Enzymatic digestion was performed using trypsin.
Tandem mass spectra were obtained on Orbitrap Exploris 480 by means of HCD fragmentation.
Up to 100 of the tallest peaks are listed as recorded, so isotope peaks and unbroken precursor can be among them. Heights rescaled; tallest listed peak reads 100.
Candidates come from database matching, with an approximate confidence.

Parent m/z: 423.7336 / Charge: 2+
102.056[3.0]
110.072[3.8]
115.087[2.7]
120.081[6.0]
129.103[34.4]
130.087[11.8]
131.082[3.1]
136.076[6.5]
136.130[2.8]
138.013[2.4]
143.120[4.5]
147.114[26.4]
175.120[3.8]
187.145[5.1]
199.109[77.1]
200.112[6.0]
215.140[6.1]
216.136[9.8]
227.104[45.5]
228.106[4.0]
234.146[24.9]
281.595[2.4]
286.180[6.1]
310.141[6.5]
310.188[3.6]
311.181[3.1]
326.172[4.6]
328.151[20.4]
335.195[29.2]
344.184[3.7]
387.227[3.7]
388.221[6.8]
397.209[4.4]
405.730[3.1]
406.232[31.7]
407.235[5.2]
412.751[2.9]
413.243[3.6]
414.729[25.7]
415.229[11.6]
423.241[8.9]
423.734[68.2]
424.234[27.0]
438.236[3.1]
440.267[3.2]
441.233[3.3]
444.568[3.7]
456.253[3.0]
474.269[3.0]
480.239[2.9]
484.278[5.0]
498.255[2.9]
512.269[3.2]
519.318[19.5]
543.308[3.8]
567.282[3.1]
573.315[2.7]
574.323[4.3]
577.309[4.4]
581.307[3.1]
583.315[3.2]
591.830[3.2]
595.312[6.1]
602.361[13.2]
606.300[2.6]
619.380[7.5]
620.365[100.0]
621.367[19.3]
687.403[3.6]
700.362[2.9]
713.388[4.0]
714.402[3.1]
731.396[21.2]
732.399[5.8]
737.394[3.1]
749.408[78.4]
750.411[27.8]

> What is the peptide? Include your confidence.
#1 PETLATSK	confident, 99%

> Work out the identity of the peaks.
- 102.056: immonium E
- 129.103: y1-H2O
- 130.087: y1-NH3
- 147.114: y1
- 187.145: internal-TL-CO
- 199.109: a2
- 200.112: a2 iso1
- 215.140: internal-TL
- 216.136: y2-H2O
- 227.104: b2
- 228.106: b2 iso1
- 234.146: y2
- 286.180: internal-TLA
- 310.141: b3-H2O
- 326.172: internal-ETL-H2O
- 328.151: b3
- 335.195: y3
- 344.184: internal-ETL
- 387.227: internal-TLAT
- 388.221: y4-H2O
- 406.232: y4
- 407.235: y4 iso1
- 413.243: a4
- 414.729: precursor-H2O^2
- 415.229: precursor-H2O^2 iso1
- 423.734: precursor^2
- 424.234: precursor^2 iso1
- 441.233: b4
- 484.278: a5
- 512.269: b5
- 519.318: y5
- 595.312: b6-H2O
- 620.365: y6
- 621.367: y6 iso1
- 700.362: b7
- 731.396: y7-H2O
- 732.399: y7-H2O iso1
- 749.408: y7
- 750.411: y7 iso1

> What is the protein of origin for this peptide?
Ferredoxin-NADP+ reductase (DEACI_2509, A0A8S0VXP4), residues 419 to 426.

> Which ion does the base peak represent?
mz=620.365; ion=y6; description=the last 6 residues (TLATSK), charge 1+

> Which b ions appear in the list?
b2, b3, b4, b5 and b7.